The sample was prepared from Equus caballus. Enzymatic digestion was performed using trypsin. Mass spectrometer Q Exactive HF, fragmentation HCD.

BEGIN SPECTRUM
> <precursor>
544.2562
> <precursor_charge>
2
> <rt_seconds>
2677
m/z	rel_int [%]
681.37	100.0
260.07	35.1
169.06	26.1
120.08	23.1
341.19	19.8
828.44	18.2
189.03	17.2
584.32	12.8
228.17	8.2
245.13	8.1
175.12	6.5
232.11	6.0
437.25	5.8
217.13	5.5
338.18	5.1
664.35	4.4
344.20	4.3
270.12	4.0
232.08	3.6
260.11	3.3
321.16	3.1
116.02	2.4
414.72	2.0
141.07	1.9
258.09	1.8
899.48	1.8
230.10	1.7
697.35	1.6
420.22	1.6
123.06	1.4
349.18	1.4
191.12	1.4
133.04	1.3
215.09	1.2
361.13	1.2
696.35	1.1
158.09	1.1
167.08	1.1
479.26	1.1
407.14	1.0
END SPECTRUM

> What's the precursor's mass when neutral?
1086.498 Da, which is the difference m/z − 1.00728 multiplied by 2.

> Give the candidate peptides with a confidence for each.
(+27.99)-C(+57.02)AFPFVYR (probable, 90%)

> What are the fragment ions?
681.37 y5
260.07 b2
120.08 imm. F
341.19 y5^2
828.44 y6
189.03 b1
584.32 y4
245.13 internal FP
175.12 y1
437.25 y3
217.13 internal FP-CO
338.18 y2
664.35 y5-NH3
344.20 internal PFV
321.16 y2-NH3
414.72 y6^2
899.48 y7
420.22 y3-NH3
133.04 imm. C(cam)
158.09 y1-NH3
407.14 b3

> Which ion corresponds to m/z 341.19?
The peak at m/z 341.19 comes from y5^2, that is, the last 5 residues (PFVYR), charge 2+.